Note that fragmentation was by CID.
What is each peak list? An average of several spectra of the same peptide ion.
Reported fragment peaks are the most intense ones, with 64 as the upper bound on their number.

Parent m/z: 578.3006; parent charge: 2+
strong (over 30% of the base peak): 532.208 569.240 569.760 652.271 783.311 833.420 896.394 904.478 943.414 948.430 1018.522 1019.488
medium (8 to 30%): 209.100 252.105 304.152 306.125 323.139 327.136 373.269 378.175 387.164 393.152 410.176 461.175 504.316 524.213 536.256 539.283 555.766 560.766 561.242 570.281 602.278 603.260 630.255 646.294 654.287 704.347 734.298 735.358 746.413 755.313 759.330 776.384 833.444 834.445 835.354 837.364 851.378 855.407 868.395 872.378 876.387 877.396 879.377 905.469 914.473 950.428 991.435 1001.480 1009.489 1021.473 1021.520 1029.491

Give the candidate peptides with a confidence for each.
HNASNQMLLK
Probability correct: 99%

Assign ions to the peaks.
b7 783.311
b6 652.271
b8 896.394
y8 904.478
y9 1018.522
y8 isotope 905.469
SNQM internal 461.175
a8 868.395
y6 746.413
b3 323.139
b5 524.213
a7 755.313
b9 1009.489
y7 isotope 834.445
y7 833.444
b8-NH3 879.377
y4 504.316
b2 252.105
b4-NH3 393.152
b4 410.176